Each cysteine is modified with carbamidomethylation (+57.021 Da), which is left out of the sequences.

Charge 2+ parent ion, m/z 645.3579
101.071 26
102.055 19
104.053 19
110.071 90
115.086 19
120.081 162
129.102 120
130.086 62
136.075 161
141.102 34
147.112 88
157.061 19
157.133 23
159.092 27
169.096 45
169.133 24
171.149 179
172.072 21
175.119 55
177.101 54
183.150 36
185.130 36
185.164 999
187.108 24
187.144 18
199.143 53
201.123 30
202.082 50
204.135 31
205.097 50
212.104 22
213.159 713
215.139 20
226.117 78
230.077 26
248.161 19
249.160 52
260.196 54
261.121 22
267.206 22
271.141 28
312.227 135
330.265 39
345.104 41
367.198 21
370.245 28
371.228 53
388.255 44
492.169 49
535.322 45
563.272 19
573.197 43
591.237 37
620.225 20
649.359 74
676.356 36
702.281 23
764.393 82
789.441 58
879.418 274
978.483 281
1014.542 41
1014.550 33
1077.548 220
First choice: VIVVDDNFQLK
Match probability: 0.99
PTMs: none | Molecular formula: C59H96N14O18 | Precursor error: -1.1 ppm | Explained intensity: 72% | Measured neutral mass: 1288.701 Da | Order taken from the database: V1-I2
Ions assigned:
101.071 26 imm. Q
102.055 19 unknown
104.053 19 unknown
110.071 90 unknown
115.086 19 unknown
120.081 162 imm. F
129.102 120 y1-H2O
130.086 62 y1-NH3
136.075 161 unknown
141.102 34 unknown
147.112 88 y1
157.061 19 unknown
157.133 23 unknown
159.092 27 unknown
169.096 45 unknown
169.133 24 unknown
171.149 179 internal-VV-CO
172.072 21 unknown
175.119 55 unknown
177.101 54 unknown
183.150 36 unknown
185.130 36 unknown
185.164 999 a2
187.108 24 unknown
187.144 18 unknown
199.143 53 internal-VV
201.123 30 unknown
202.082 50 internal-DN-CO
204.135 31 unknown
205.097 50 unknown
212.104 22 unknown
213.159 713 b2
215.139 20 unknown
226.117 78 unknown
230.077 26 internal-DN
248.161 19 unknown
249.160 52 unknown
260.196 54 y2
261.121 22 unknown
267.206 22 unknown
271.141 28 unknown
312.227 135 b3
330.265 39 unknown
345.104 41 internal-DDN
367.198 21 unknown
370.245 28 y3-H2O
371.228 53 y3-NH3
388.255 44 y3
492.169 49 internal-DDNF
535.322 45 y4
563.272 19 unknown
573.197 43 unknown
591.237 37 unknown
620.225 20 unknown
649.359 74 y5
676.356 36 unknown
702.281 23 unknown
764.393 82 y6
789.441 58 unknown
879.418 274 y7
978.483 281 y8
1014.542 41 unknown
1014.550 33 unknown
1077.548 220 y9

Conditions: The digesting enzyme was trypsin. MS used: Q Exactive. The peak lists were processed by MaxQuant, which moves fragments of known charge to their 1+ m/z.